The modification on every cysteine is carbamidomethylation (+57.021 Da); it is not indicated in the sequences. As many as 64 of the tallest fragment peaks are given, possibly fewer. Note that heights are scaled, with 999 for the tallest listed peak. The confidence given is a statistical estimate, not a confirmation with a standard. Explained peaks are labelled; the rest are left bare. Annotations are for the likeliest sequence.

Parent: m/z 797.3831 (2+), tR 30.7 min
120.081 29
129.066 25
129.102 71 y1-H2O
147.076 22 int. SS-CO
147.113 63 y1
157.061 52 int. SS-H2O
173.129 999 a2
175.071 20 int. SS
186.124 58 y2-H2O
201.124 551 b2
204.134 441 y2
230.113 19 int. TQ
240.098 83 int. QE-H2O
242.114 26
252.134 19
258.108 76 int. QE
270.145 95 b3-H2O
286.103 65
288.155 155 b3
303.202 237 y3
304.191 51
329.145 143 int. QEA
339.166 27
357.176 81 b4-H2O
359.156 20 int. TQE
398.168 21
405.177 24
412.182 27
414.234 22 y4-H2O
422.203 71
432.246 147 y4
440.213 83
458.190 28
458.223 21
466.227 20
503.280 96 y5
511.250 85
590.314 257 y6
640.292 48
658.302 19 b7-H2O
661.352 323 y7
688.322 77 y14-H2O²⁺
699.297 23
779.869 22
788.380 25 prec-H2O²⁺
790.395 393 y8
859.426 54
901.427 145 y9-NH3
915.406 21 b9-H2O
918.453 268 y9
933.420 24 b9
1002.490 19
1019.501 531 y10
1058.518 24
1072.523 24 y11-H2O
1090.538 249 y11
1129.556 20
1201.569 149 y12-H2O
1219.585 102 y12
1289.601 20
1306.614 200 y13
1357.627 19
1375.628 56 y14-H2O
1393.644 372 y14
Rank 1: SLSST[+27.9949]ATQEASAEVGK, 0.90
Modifications: formylation on T5
Protein match: Large ribosomal subunit protein uL18 (rplR, P73305)
Taxon: Synechocystis sp.
Precursor neutral mass: 1592.752 Da
Residues whose order the peaks leave open: S1-L2

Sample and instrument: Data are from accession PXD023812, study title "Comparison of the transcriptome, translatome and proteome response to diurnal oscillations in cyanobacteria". The sample originates from Synechocystis sp. PCC 6803 substr. GT-I. Digest: trypsin. Acquisition: HCD on Q Exactive HF.